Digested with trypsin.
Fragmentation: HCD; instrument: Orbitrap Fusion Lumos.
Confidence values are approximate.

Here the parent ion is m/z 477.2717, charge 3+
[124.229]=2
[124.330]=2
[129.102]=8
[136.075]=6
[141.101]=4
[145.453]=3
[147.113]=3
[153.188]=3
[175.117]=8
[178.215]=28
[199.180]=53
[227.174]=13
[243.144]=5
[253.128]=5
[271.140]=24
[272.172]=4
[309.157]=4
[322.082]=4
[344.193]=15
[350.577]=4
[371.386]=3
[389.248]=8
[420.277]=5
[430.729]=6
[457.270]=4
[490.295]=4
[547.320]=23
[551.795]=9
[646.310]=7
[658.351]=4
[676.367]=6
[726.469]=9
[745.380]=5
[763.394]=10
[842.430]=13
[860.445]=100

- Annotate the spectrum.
  860.45 y8; 199.18 a2; 547.32 y5; 344.19 TK(gg) internal; 227.17 b2; 842.43 y8-H2O; 763.39 y7; 551.80 y9^2+; 389.25 y3; 175.12 y1; 676.37 y6; 430.73 y8^2+; 745.38 y7-H2O; 658.35 y6-H2O; 490.30 y4

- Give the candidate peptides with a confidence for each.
    LITK(gg)PSEGTTLR	high

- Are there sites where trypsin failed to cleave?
  None.

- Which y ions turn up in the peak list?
  y1, y3, y4, y5, y6, y7, y8 and y9.

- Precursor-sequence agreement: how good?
  Calculation gives m/z 477.2718, hence an error of -0.3 ppm.

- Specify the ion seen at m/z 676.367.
  The peak at m/z 676.367 is assigned to y6, which represents the last 6 residues (EGTTLR), charge 1+.